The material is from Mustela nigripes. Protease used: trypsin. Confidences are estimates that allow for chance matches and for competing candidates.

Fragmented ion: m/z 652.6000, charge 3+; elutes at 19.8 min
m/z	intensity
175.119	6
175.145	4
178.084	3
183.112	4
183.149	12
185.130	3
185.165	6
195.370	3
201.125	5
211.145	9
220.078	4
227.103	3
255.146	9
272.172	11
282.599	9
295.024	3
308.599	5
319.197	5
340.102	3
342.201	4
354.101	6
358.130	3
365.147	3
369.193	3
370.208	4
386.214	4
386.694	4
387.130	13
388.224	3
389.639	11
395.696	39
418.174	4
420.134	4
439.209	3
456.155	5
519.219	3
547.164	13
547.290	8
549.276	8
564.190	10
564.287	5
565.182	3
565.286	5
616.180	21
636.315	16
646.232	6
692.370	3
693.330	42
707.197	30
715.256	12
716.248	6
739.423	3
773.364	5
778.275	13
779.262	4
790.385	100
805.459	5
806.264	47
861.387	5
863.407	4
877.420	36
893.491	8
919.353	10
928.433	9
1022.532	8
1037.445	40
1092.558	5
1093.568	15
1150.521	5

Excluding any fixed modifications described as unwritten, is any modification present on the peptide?
Yes (carbamidomethylation on C1, carbamidomethylation on C4, carbamidomethylation on C5 and carbamidomethylation on C8).

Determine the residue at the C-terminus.
Arginine, symbol R.

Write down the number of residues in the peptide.
Its length is 16 residues.

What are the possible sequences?
C[Carbamidomethyl]PEC[Carbamidomethyl]C[Carbamidomethyl]VIC[Carbamidomethyl]SPGSYNPR (secure, 99%)

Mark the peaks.
175.119: y1 | 227.103: internal-PE | 255.146: y2-NH3 | 272.172: y2 | 365.147: internal-SYN | 369.193: y3-NH3 | 386.214: y3 | 386.694: y7-H2O^2 | 387.130: b3 | 395.696: y7^2 | 420.134: internal-C[Carbamidomethyl]C[Carbamidomethyl]V | 439.209: y8^2 | 519.219: y9^2 | 547.164: b4 | 549.276: y4 | 636.315: y5 | 646.232: internal-PEC[Carbamidomethyl]C[Carbamidomethyl]V | 693.330: y6 | 707.197: b5 | 773.364: y7-NH3 | 790.385: y7 | 806.264: b6 | 877.420: y8 | 919.353: b7 | 1037.445: y9 | 1150.521: y10

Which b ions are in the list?
b3, b4, b5, b6 and b7.

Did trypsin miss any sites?
Zero.